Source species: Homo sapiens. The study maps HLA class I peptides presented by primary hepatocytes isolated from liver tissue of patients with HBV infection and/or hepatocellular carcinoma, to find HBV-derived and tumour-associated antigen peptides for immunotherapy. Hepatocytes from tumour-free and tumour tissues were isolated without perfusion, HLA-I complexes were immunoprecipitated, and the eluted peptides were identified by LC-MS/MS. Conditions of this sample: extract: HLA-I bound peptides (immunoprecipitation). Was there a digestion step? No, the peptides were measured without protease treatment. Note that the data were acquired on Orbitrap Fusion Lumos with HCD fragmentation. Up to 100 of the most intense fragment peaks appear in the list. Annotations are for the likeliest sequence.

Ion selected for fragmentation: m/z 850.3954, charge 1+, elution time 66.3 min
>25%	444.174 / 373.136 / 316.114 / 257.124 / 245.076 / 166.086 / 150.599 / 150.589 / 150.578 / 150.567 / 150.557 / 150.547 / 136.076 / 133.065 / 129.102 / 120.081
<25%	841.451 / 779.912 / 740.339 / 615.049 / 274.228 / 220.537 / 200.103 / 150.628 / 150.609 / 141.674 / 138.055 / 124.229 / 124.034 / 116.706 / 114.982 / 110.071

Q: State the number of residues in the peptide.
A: Number of residues: 8.

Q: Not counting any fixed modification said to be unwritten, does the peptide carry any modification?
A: No, none to report.

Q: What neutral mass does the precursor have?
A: A neutral mass of 849.388 Da follows from (m/z − 1.00728) × 1.

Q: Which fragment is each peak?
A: 120.08: Imm-F; 166.09: y_1; 200.10: int. AGA; 245.08: b_2; 257.12: int. GAQ; 316.11: b_3; 373.14: b_4; 444.17: b_5

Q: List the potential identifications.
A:
1) DEAGAQLF (prob. 98%)

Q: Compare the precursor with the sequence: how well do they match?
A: The error is +1.5 ppm, given a calculated m/z of 850.3941.

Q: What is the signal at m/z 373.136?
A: m/z 373.136, ion b_4, the first 4 residues (DEAG), charge 1+.

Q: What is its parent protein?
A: Angiotensin-converting enzyme (ACE, P12821), residues 42 to 49.

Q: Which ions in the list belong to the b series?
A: b2, b3, b4 and b5.